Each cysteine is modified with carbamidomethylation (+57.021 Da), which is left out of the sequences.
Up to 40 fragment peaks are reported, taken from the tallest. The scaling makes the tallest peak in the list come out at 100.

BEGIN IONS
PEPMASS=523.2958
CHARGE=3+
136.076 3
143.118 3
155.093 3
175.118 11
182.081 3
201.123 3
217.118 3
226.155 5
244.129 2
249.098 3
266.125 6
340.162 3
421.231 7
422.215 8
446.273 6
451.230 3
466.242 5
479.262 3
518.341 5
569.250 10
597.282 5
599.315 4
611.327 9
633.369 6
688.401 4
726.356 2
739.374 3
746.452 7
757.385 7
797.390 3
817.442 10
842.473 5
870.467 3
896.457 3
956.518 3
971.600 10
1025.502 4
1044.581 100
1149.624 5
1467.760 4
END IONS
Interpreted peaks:
y1 +R 175.118
y4 +KSK 518.341
y5 +D 633.369
y6 +L 746.452
y8 +PK 971.600
b2 +HQ 266.125
b4 +SL 466.242
b5 +M 597.282
b2-NH3 249.098
Plausible peptides:
1. HQSLMPKLDKSKR - near certain, 99%
Modified residues: none
Calculated monoisotopic mass: 1566.8664 Da
Matched intensity: 20%
Backbone bonds with an ion: 7 of 12
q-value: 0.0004
From protein: Synaptonemal complex protein 4 (syp-4, Q9N5K3)
Organism: Caenorhabditis elegans
Measured neutral mass: 1566.866 Da
Peptide ends: one end was not made by the enzyme

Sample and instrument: Sample from Caenorhabditis elegans. Sample details: strain: syp-4::ha(ie29); gfp::cosa-1(meIs8); genotype: HA-tagged SYP-4, GFP-tagged COSA-1; material: meiotic nuclei from germline; time: young adult (48 hours after L1); medium: peptone-enriched nematode growth medium with E. coli OP50; treatment: bait: anti-HA antibody (SYP-4::HA); extract: anti-HA immunoprecipitation, in-gel digestion. Proteolysis was carried out with chymotrypsin.